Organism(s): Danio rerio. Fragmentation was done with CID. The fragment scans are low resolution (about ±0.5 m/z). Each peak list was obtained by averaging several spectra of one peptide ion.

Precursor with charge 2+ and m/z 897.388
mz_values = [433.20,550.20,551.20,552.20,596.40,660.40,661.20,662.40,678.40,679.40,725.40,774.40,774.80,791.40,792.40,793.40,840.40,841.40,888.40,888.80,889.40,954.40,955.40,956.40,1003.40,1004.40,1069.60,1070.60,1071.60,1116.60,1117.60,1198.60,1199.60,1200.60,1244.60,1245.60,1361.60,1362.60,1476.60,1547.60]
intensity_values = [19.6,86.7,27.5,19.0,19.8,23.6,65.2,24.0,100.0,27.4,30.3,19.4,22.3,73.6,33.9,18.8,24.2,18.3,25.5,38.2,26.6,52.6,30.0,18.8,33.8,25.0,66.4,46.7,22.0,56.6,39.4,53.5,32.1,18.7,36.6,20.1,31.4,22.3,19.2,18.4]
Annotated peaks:
m/z 550.20: y4
m/z 678.40: y5
m/z 791.40: y6
m/z 954.40: y7
m/z 1069.60: y8
m/z 1198.60: y9
m/z 1361.60: y10
m/z 1476.60: y11
m/z 1547.60: y12
m/z 774.80: y12++
m/z 433.20: b4
m/z 596.40: b5
m/z 725.40: b6
m/z 840.40: b7
m/z 1003.40: b8
m/z 1116.60: b9
m/z 1244.60: b10
m/z 660.40: y5-H2O
m/z 888.80: precursor-H2O++
m/z 551.20: y4 iso1
m/z 679.40: y5 iso1
m/z 792.40: y6 iso1
m/z 955.40: y7 iso1
m/z 1004.40: b8 iso1
m/z 1070.60: y8 iso1
m/z 1117.60: b9 iso1
m/z 1199.60: y9 iso1
m/z 1245.60: b10 iso1
m/z 1362.60: y10 iso1
Candidate: VFADYEDYIQC(cam)QDK
Estimated confidence: almost certain, 99%
Elemental formula: C79H112N18O28S | Share of listed intensity explained: 80% | Bonds covered: 9 of 13